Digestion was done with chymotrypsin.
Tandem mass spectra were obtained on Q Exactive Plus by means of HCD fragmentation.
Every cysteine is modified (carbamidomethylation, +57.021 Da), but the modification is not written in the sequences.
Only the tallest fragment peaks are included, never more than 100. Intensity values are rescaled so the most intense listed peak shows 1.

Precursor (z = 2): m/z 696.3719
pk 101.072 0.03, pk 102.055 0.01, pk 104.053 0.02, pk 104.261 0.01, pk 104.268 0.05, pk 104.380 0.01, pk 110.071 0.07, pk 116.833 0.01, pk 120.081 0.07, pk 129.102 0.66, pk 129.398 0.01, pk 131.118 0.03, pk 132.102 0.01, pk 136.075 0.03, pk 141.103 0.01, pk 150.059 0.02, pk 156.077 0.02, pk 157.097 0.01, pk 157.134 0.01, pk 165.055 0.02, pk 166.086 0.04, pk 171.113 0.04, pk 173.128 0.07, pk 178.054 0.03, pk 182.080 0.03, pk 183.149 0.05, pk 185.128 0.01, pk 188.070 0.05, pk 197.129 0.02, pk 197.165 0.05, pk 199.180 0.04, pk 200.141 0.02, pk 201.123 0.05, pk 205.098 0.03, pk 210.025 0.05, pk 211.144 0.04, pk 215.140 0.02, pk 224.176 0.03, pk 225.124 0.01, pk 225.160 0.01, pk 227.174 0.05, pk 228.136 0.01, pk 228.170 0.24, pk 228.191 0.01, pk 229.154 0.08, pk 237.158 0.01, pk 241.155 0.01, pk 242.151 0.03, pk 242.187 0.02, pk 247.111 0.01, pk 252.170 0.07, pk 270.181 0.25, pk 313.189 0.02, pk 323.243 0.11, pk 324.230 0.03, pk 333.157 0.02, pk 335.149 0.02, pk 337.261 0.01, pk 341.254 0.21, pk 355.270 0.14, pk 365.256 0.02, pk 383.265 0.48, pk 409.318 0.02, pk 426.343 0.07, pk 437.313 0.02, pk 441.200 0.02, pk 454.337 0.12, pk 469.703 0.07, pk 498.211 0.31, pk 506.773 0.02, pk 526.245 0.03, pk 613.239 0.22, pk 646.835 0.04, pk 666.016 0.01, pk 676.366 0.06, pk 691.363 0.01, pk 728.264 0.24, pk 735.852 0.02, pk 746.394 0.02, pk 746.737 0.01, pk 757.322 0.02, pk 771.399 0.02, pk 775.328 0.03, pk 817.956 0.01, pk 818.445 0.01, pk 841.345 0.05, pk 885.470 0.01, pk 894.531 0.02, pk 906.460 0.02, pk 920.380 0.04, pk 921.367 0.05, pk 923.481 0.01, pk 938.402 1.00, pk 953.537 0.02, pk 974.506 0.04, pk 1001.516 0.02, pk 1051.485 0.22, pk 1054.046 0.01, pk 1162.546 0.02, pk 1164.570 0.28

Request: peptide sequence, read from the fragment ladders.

The precursor ion at m/z 696.3719 carries charge 2+, so its neutral mass is 1390.729 Da.

From the C-terminus, the y series, with water plus one proton (19.018) as its origin:
y1 182.080: +163.062 = Y
y3 498.211: +316.131 = a gap that fits C(+57.02) + R (order open)
y4 613.239: +115.028 = D
y5 728.264: +115.025 = tentatively D
y6 841.345: +113.081 = L/I
y7 938.402: +97.057 = P
y8 1051.485: +113.083 = L/I
y9 1164.570: +113.085 = L/I
Between the last y ion and the whole peptide (MH+): 227.17 = a gap that fits K + V (order open)

b series read N-terminus first; origin at a proton (1.007):
b2 228.170: +227.163 = a gap that fits K + V (order open)
b3 341.254: +113.084 = L/I
b4 454.337: +113.083 = L/I
b 894.531: +440.194 = an unassigned stretch
End of the b ladder to MH+ - H2O: 479.19 = an unassigned stretch

Partial sequence: (227.163 Da)LLPL(115.025 Da)D(316.131 Da)Y. Leu and Ile weigh the same, so both are written L.

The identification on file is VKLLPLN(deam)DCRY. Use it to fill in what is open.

- VK: calculated 227.163, observed 227.163
- N(deam): calculated 115.027, observed 115.025
- C(cam)R: calculated 316.132, observed 316.131
Peptide mass: 1390.728 Da (calculated).

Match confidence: near certain, 99%
Assignments:
136.075: immonium Y
182.080: y(1)
199.180: internal-LL-CO
211.144: b(2)-NH3
227.174: internal-LL
228.170: b(2)
242.187: internal-KL
323.243: b(3)-H2O
324.230: b(3)-NH3
341.254: b(3)
355.270: internal-KLL
426.343: a(4)
437.313: b(4)-NH3
441.200: internal-PLN(deam)D
454.337: b(4)
469.703: y(7)(2+)
498.211: y(3)
526.245: y(8)(2+)
613.239: y(4)
646.835: y(10)(2+)
728.264: y(5)
757.322: internal-PLN(deam)DCR
841.345: y(6)
894.531: b(8)
921.367: y(7)-NH3
938.402: y(7)
1051.485: y(8)
1164.570: y(9)